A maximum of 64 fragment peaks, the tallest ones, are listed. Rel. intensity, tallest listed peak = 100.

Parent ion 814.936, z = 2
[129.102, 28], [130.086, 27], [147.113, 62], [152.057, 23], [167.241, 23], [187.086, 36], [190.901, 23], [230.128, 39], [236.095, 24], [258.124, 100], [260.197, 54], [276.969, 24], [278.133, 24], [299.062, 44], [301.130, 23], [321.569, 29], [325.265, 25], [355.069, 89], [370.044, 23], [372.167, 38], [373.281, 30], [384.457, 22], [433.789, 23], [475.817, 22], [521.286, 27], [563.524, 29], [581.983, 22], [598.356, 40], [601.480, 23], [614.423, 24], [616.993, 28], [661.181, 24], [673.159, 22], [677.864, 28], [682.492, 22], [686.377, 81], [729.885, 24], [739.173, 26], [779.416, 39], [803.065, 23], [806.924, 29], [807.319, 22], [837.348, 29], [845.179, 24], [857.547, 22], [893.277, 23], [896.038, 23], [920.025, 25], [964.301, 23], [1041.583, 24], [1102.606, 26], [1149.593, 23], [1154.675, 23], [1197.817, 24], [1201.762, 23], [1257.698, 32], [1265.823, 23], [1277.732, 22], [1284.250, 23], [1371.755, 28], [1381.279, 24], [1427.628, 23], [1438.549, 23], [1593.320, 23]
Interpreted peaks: 147.113 y1, 260.197 y2, 373.281 y3, 614.423 y6, 857.547 y8, 1257.698 y12, 1371.755 y13, 686.377 y13 2+, 779.416 y14 2+, 258.124 b2, 372.167 b3, 129.102 y1-H2O, 130.086 y1-NH3, 677.864 y13-NH3 2+, 230.128 a2
Candidate peptides: {"AWNGDDIKDAAVLIK": "99%"}
Chemical formula: C73H117N19O23 | Intensity explained: 33% | Bond coverage: 8 of 14 | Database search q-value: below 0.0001 | Protein: Aconitate hydratase, mitochondrial (CHLRE_01g042750v5, A0A2K3E7I5) | Order not fixed by the main ion series: G4-I7, K8-D9, A10-V12

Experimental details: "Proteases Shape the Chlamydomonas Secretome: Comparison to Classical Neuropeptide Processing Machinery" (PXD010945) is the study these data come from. Species: Chlamydomonas reinhardtii. Sample conditions: material: soluble secretome of mating gametes; extract: SDS-PAGE gel slice, tryptic digest. Cleaved with trypsin. The spectra were recorded on Orbitrap Fusion.